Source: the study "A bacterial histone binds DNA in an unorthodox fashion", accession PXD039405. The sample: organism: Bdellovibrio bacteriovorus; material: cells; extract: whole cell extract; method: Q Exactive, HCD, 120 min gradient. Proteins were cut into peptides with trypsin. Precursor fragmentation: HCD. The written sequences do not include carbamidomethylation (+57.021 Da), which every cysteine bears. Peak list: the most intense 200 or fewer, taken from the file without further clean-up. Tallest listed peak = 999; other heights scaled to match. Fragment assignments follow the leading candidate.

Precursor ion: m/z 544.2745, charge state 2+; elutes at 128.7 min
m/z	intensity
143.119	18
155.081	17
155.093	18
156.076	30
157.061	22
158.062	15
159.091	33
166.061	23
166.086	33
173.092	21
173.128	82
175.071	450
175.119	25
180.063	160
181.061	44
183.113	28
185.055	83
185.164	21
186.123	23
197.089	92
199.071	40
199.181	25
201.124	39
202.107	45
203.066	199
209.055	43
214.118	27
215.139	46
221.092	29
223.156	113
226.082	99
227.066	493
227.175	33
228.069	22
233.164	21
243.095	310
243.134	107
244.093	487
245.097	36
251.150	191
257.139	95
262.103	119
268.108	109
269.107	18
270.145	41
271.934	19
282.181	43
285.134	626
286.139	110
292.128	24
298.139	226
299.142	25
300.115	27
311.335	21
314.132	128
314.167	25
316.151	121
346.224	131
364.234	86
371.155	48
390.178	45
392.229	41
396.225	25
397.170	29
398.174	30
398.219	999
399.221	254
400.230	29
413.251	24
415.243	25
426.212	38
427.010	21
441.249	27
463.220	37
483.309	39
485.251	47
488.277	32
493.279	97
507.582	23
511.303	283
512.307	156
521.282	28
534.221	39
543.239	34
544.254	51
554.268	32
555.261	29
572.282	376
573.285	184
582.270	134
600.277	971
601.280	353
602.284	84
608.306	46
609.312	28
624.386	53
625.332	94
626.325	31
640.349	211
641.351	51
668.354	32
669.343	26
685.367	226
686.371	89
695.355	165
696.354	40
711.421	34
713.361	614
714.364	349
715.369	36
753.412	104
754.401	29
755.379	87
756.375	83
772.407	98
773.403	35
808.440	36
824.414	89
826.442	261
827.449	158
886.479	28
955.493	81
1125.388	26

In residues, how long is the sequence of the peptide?
Length: 9 residues.

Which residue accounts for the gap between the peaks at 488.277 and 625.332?
Peak-to-peak difference 137.055; matches histidine (H), residue mass 137.059.

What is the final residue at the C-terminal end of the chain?
Asparagine [N].

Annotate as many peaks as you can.
y2 +EN at 262.103, y4 +IL at 488.277, y5 +H at 625.332, y6 +F at 772.407, b2 +DS at 203.066, b3 +I at 316.151, b4 +F at 463.220, b5 +H at 600.277, b6 +I at 713.361, b7 +L at 826.442, b8 +E at 955.493, y2-H2O at 244.093, y5-NH3 at 608.306, y6-H2O at 754.401, y6-NH3 at 755.379, b2-H2O at 185.055, b3-H2O at 298.139, b5-H2O at 582.270, b6-H2O at 695.355, b7-H2O at 808.440, a2 at 175.071, a5 at 572.282, a6 at 685.367, HIL internal at 364.234, IFH internal at 398.219, SIFH internal at 485.251, HILE internal at 493.279, IFHI internal at 511.303, y2-H2O isotope at 245.097, b3-H2O isotope at 299.142, IFH internal isotope at 399.221, IFHI internal isotope at 512.307, a5 isotope at 573.285, b5 isotope at 601.280, b5 2nd isotope at 602.284, y5-NH3 isotope at 609.312, a6 isotope at 686.371, b6-H2O isotope at 696.354, b6 isotope at 714.364, b6 2nd isotope at 715.369, y6-NH3 isotope at 756.375, b7 isotope at 827.449

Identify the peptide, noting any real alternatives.
DSIFHILEN (confidence 99%)

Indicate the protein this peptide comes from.
Chemotaxis protein CheX (AZI85_16375, A0A150WTJ6, Bdellovibrio bacteriovorus), residues 77 to 85; number of other genes with the same peptide: 2.